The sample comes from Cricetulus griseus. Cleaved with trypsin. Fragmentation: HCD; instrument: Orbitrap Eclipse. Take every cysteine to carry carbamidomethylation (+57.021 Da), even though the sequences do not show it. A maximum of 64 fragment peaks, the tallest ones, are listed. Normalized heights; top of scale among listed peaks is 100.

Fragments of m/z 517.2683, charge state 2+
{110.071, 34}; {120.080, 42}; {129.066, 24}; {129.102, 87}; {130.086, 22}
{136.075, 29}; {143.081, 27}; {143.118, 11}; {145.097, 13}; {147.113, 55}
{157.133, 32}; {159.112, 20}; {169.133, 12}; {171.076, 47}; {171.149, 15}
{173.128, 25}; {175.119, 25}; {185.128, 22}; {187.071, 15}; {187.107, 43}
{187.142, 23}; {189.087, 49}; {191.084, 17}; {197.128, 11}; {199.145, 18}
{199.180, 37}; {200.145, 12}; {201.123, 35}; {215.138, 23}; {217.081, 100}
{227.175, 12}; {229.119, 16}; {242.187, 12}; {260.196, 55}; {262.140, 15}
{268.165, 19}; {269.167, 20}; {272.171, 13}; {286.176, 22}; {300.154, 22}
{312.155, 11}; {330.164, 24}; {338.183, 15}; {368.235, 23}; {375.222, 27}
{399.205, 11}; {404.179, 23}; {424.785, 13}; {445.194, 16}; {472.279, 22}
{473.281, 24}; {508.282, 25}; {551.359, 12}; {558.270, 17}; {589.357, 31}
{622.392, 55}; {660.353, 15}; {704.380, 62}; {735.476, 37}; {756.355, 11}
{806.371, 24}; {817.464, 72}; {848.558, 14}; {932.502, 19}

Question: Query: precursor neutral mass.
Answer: Evaluating 2 × (m/z − 1.00728) gives 1032.522 Da.

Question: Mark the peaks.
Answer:
147.113 → y1 +K
260.196 → y2 +I
375.222 → y3 +D
589.357 → y5 +TI
704.380 → y6 +D
817.464 → y7 +L
217.081 → b2 +TD
330.164 → b3 +L
445.194 → b4 +D
129.102 → y1-H2O
130.086 → y1-NH3
242.187 → y2-H2O
286.176 → y5-H2O^2
312.155 → b3-H2O
189.087 → a2

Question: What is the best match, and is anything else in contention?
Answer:
1) TDLDTIDIK (good)
Probably co-isolated: ADLIAYLKK, 2+, precursor 517.81. Ions: b2 187.071, b3 300.154, y5 622.392, y6 735.476, y7 848.558